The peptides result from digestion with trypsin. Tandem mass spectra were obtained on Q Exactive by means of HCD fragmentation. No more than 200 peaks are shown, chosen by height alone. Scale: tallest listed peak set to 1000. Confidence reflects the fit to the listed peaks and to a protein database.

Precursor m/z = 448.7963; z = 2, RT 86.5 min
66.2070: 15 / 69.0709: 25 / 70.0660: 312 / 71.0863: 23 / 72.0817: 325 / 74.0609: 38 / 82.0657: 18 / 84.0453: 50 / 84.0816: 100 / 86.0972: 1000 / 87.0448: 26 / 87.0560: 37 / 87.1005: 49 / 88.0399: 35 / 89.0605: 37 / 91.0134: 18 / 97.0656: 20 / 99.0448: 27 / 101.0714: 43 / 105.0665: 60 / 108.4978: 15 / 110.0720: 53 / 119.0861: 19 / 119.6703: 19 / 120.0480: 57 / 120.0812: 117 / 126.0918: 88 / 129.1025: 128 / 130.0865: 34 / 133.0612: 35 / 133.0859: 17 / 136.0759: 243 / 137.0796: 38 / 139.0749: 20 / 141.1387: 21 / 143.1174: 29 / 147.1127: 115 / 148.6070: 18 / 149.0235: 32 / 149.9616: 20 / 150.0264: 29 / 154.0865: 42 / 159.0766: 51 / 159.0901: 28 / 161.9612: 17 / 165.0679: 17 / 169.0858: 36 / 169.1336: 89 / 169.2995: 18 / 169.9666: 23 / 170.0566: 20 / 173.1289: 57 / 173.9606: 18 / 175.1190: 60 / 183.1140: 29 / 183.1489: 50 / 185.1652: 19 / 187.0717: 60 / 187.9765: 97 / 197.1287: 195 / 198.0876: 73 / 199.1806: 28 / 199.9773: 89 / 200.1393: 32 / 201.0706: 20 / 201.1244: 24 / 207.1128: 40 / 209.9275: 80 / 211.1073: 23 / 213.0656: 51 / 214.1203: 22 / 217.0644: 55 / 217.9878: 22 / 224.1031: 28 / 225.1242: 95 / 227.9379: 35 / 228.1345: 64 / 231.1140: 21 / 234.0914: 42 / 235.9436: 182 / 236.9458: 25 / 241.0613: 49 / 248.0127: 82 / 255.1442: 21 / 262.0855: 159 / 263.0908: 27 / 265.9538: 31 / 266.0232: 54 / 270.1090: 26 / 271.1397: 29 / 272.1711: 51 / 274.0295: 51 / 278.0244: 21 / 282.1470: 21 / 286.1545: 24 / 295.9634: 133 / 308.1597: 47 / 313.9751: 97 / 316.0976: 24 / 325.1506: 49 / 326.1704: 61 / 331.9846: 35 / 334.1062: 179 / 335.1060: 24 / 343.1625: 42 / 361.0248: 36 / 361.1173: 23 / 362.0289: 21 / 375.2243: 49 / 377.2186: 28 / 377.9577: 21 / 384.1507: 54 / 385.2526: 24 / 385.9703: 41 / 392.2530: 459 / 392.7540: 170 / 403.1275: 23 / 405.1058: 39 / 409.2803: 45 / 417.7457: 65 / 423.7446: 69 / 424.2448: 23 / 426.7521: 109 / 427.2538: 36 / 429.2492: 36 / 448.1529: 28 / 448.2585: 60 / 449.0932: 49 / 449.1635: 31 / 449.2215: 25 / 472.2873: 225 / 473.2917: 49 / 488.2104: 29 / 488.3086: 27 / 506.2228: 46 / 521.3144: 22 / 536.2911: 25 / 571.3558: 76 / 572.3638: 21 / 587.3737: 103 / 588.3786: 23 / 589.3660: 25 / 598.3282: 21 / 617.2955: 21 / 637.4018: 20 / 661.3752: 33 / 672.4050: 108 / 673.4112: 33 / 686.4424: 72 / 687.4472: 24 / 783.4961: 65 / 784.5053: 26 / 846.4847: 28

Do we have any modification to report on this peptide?
No, none to report.

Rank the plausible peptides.
- IPVVLLDK, 99%

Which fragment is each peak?
70.07 is imm. P; 72.08 is imm. V; 84.08 is imm. K-NH3; 86.10 is imm. L/I; 87.10 is imm. L/I isotope; 88.04 is imm. D; 129.10 is y1-H2O; 130.09 is y1-NH3; 147.11 is y1; 183.15 is a2; 375.22 is y3; 392.25 is y7^2; 392.75 is y7^2 isotope; 409.28 is b4; 488.31 is y4; 587.37 is y5; 588.38 is y5 isotope; 686.44 is y6; 687.45 is y6 isotope; 783.50 is y7; 784.51 is y7 isotope

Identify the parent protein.
Fumarate reductase 2 (OSM1, P21375), residues 59 to 66.

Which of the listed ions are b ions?
b4.

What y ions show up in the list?
y1, y3, y4, y5, y6 and y7.